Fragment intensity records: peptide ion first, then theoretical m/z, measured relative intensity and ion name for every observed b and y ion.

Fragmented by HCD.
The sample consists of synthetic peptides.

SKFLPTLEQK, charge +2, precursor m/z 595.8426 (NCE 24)
147.113 ... 5 = y1 / 216.134 ... 64 = b2 / 275.171 ... 10 = y2 / 363.203 ... 24 = b3 /
404.214 ... 5 = y3 / 476.287 ... 45 = b4 / 552.327 ... 7 = y9^2+ / 618.346 ... 2 = y5 /
715.398 ... 100 = y6 / 828.483 ... 31 = y7 / 916.514 ... 5 = b8 / 975.551 ... 69 = y8

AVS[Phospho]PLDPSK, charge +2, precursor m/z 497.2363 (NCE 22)
147.113 ... 8 = y1 / 171.113 ... 49 = b2 / 234.145 ... 3 = y2 / 328.684 ... 7 = y6^2+ /
331.198 ... 90 = y3 / 338.111 ... 57 = b3 / 412.184 ... 11 = y7^2+ / 446.225 ... 17 = y4 /
461.718 ... 17 = y8^2+ / 548.248 ... 4 = b5 / 559.309 ... 8 = y5 / 656.361 ... 85 = y6 /
663.275 ... 32 = b6 / 823.360 ... 100 = y7 / 847.360 ... 2 = b8

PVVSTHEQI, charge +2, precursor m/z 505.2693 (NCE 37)
132.102 ... 10 = y1 / 197.128 ... 100 = b2 / 260.160 ... 5 = y2 / 296.197 ... 11 = b3 /
311.171 ... 13 = b6^2+ / 375.693 ... 7 = b7^2+ / 383.229 ... 2 = b4 / 389.203 ... 4 = y3 /
407.209 ... 11 = y7^2+ / 439.722 ... 4 = b8^2+ / 526.262 ... 48 = y4 / 621.336 ... 7 = b6 /
627.310 ... 13 = y5 / 714.342 ... 25 = y6 / 750.378 ... 7 = b7 / 813.410 ... 38 = y7 /
912.479 ... 16 = y8

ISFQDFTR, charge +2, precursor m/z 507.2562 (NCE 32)
175.119 ... 7 = y1 / 201.123 ... 17 = b2 / 276.167 ... 5 = y2 / 333.664 ... 2 = y5^2+ /
407.198 ... 8 = y6^2+ / 423.235 ... 23 = y3 / 538.262 ... 42 = y4 / 666.321 ... 46 = y5 /
813.389 ... 65 = y6 / 900.421 ... 100 = y7

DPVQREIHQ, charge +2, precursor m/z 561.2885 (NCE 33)
147.076 ... 29 = y1 / 213.087 ... 9 = b2 / 284.135 ... 29 = y2 / 312.155 ... 5 = b3 /
363.182 ... 6 = b6^2+ / 397.219 ... 9 = y3 / 419.725 ... 4 = b7^2+ / 440.214 ... 1 = b4 /
455.249 ... 5 = y7^2+ / 488.254 ... 51 = b8^2+ / 503.775 ... 100 = y8^2+ / 526.262 ... 2 = y4 /
596.315 ... 2 = b5 / 682.363 ... 5 = y5 / 810.422 ... 22 = y6 / 838.442 ... 32 = b7 /
909.490 ... 6 = y7 / 975.501 ... 6 = b8

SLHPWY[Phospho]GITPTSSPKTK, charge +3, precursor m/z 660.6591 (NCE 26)
147.113 ... 9 = y1 / 201.123 ... 9 = b2 / 338.182 ... 18 = b3 / 423.240 ... 100 = y8^2+ /
461.186 ... 6 = b7^2+ / 473.308 ... 7 = y4 / 473.764 ... 36 = y9^2+ / 517.728 ... 6 = b8^2+ /
560.340 ... 6 = y5 / 568.252 ... 39 = b9^2+ / 647.372 ... 16 = y6 / 748.420 ... 11 = y7 /
821.897 ... 31 = y14^2+ / 845.473 ... 75 = y8 / 864.344 ... 5 = b6 / 921.365 ... 20 = b7 /
946.520 ... 10 = y9 / 1034.450 ... 37 = b8 / 1135.497 ... 21 = b9

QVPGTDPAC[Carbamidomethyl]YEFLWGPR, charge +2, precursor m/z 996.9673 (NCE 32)
175.119 ... 4 = y1 / 228.134 ... 17 = b2 / 272.172 ... 4 = y2 / 325.187 ... 1 = b3 /
329.193 ... 21 = y3 / 515.273 ... 15 = y4 / 628.357 ... 7 = y5 / 698.329 ... 17 = y11^2+ /
755.843 ... 2 = y12^2+ / 775.425 ... 14 = y6 / 883.404 ... 97 = y15^2+ / 904.468 ... 11 = y7 /
932.938 ... 1 = y16^2+ / 1067.531 ... 17 = y8 / 1089.467 ... 1 = b10 / 1227.562 ... 17 = y9 /
1298.599 ... 11 = y10 / 1395.651 ... 100 = y11 / 1510.678 ... 9 = y12 / 1611.726 ... 3 = y13 /
1668.748 ... 6 = y14 / 1765.800 ... 23 = y15

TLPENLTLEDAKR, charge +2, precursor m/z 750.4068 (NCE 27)
175.119 ... 2 = y1 / 215.139 ... 4 = b2 / 374.251 ... 1 = y3 / 489.278 ... 2 = y4 /
530.293 ... 3 = y9^2+ / 594.815 ... 1 = y10^2+ / 618.321 ... 3 = y5 / 643.341 ... 100 = y11^2+ /
699.883 ... 2 = y12^2+ / 731.405 ... 3 = y6 / 832.452 ... 8 = y7 / 945.536 ... 2 = y8 /
1059.579 ... 4 = y9 / 1188.622 ... 2 = y10 / 1285.675 ... 11 = y11

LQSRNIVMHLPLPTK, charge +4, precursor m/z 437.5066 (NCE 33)
147.113 ... 25 = y1 / 242.150 ... 7 = b2 / 248.160 ... 15 = y2 / 278.179 ... 10 = y5^2+ /
300.167 ... 4 = b5^2+ / 334.721 ... 2 = y6^2+ / 345.213 ... 100 = y3 / 356.709 ... 3 = b6^2+ /
403.250 ... 6 = y7^2+ / 458.297 ... 9 = y4 / 468.770 ... 3 = y8^2+ / 471.763 ... 1 = b8^2+ /
502.626 ... 7 = y13^3+ / 540.293 ... 26 = b9^2+ / 545.312 ... 9 = y14^3+ / 555.350 ... 59 = y5 /
596.835 ... 7 = b10^2+ / 599.326 ... 13 = b5 / 645.361 ... 7 = b11^2+ / 668.434 ... 13 = y6 /
701.903 ... 1 = b12^2+ / 712.410 ... 5 = b6 / 805.493 ... 6 = y7 / 811.478 ... 11 = b7 /
936.534 ... 3 = y8 / 942.519 ... 32 = b8 / 1079.578 ... 4 = b9

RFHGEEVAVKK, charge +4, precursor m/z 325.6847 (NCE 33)
147.113 ... 25 = y1 / 187.642 ... 2 = y3^2+ / 221.121 ... 56 = b3^2+ / 223.160 ... 2 = y4^2+ /
249.632 ... 45 = b4^2+ / 275.208 ... 44 = y2 / 304.177 ... 28 = b2 / 314.154 ... 100 = b5^2+ /
374.276 ... 14 = y3 / 378.675 ... 84 = b6^2+ / 428.209 ... 6 = b7^2+ / 441.236 ... 31 = b3 /
445.313 ... 18 = y4 / 498.257 ... 22 = b4 / 544.382 ... 4 = y5 / 627.300 ... 35 = b5 /
673.424 ... 2 = y6 / 756.342 ... 38 = b6 / 855.411 ... 1 = b7